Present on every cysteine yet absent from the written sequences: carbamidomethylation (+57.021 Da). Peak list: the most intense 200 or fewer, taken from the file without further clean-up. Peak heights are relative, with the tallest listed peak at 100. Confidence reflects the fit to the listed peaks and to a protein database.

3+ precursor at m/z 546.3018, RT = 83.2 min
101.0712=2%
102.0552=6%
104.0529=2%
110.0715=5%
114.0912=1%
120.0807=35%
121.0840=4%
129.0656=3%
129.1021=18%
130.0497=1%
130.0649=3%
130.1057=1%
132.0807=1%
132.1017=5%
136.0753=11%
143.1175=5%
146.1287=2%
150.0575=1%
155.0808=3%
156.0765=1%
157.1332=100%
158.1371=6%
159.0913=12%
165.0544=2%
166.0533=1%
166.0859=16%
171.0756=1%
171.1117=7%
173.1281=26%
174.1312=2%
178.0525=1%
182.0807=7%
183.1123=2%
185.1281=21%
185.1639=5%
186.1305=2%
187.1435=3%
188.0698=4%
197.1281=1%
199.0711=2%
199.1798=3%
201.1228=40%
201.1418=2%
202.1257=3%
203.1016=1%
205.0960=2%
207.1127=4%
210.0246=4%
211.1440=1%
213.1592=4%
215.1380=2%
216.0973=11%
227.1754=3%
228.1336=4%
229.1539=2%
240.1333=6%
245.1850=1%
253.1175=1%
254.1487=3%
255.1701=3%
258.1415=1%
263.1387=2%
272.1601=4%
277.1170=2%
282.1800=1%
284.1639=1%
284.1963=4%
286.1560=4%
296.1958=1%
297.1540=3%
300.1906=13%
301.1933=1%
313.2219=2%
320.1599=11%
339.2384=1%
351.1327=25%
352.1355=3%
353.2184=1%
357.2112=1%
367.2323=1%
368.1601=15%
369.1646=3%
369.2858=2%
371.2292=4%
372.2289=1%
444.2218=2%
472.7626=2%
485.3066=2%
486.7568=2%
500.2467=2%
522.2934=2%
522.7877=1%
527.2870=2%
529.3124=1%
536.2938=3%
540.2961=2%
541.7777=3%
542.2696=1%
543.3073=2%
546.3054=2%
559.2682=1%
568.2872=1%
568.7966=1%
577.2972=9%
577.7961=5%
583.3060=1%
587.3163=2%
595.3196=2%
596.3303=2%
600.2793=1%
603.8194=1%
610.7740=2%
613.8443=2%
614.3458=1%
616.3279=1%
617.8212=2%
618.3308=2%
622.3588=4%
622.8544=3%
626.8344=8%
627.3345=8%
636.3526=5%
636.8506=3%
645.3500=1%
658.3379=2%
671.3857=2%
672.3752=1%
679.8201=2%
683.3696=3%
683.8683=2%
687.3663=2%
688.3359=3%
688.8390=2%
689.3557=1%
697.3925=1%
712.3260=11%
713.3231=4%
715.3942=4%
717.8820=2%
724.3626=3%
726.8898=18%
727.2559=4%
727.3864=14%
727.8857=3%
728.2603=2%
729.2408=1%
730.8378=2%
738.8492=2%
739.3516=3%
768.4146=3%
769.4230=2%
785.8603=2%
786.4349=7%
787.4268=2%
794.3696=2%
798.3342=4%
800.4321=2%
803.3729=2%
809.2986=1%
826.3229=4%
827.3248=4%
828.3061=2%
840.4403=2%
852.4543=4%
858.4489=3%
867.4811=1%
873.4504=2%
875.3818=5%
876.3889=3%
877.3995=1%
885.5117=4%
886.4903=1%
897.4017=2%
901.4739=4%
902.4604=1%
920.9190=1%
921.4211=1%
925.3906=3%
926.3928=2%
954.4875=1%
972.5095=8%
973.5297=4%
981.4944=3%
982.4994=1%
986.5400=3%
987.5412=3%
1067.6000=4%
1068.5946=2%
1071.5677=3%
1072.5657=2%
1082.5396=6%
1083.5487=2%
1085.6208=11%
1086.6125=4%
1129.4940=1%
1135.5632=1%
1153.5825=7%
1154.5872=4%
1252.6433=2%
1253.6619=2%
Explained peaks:
182.08	y1+ +Y
368.16	y2+ +W
595.32	y4+ +KV
724.36	y5+ +E
852.45	y6+ +K
981.49	y7+ +E
1082.54	y8+ +T
541.78	y8++
1153.58	y9+ +A
577.30	y9++
1252.64	y10+ +V
626.83	y10++
683.37	y11++ +L
726.89	y12++ +S
185.13	b2+ +AI
272.16	b3+ +S
1135.56	y9-H2O+
568.29	y9-H2O++
617.82	y10-H2O++
717.88	y12-H2O++
254.15	b3-H2O+
367.23	b4-H2O+
157.13	a2+
540.30	precursor-H2O+++
546.31	precursor+++
282.18	int SLV-H2O
284.20	int LVA
300.19	int SLV
357.21	int EKV
371.23	int SLVA
485.31	int KEKV
102.06	Imm-E
136.08	Imm-Y
159.09	Imm-W
158.14	a2+ M+1
186.13	b2+ M+1
301.19	int SLV M+1
369.16	y2+ M+1
372.23	int SLVA M+1
577.80	y9++ M+1
627.33	y10++ M+1
683.87	y11++ M+1
727.39	y12++ M+1
727.89	y12++ M+2
982.50	y7+ M+1
1083.55	y8+ M+1
1154.59	y9+ M+1
Peptide call: AISLVATEKEKVWY
How sure: very strong
Other candidates: -
Modified residues: none
Chemical formula: C77H121N17O22
Mass error: -2.2 ppm
Matched intensity: 38%
Backbone bonds with an ion: 11 of 13
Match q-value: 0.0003
Organism: Homo sapiens
Order not fixed by the main ion series: A1-I2, K11-V12

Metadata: The sample originates from Homo sapiens. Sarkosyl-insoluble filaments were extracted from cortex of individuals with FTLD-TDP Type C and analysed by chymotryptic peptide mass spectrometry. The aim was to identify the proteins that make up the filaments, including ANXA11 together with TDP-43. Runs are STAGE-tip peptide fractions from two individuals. Sample details: material: prefrontal cortex, sarkosyl-insoluble filament extract; clinical group: FTLD-TDP type C; extract: sarkosyl-insoluble, chymotrypsin digest; fraction: 1. Enzyme: chymotrypsin. Spectra were acquired by HCD fragmentation; the instrument was Q Exactive Plus.